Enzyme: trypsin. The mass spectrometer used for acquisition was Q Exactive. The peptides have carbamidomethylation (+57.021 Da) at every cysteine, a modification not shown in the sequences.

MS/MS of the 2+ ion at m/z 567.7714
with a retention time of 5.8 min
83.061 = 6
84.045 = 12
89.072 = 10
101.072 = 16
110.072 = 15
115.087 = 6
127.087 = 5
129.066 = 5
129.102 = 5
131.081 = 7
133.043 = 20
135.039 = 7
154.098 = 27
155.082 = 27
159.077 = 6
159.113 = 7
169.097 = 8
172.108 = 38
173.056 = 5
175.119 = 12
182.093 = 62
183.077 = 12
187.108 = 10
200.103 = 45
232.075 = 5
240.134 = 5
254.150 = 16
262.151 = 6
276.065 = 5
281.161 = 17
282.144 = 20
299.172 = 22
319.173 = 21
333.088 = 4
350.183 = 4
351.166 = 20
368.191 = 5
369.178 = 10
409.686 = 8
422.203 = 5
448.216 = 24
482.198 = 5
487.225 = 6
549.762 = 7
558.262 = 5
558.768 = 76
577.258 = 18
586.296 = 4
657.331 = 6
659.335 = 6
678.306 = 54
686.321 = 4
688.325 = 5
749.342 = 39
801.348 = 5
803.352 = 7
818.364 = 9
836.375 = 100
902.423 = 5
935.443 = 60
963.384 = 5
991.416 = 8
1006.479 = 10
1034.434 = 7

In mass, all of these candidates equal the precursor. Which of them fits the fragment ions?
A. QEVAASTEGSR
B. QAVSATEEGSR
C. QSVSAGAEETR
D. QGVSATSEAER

Selected: B, QAVSATEEGSR. b and y ions matched to peaks: 5 for A, 12 for B, 2 for C and 2 for D.

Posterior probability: 99%
Peak labels: imm(E-H2O) (84.045) | a1 (101.072) | int. SA-CO (131.081) | int. SA (159.077) | int. VS-CO (159.113) | int. VS-H2O (169.097) | a2 (172.108) | y1 (175.119) | b2-H2O (182.093) | b2-NH3 (183.077) | int. VS (187.108) | b2 (200.103) | y2 (262.151) | b3-H2O (281.161) | b3-NH3 (282.144) | b3 (299.172) | y3 (319.173) | b4-H2O (368.191) | b4-NH3 (369.178) | y8-H2O(2+) (409.686) | y4 (448.216) | prec-H2O(2+) (558.768) | y5 (577.258) | y6 (678.306) | y7 (749.342) | y8-H2O (818.364) | y8 (836.375) | y9 (935.443) | y10 (1006.479)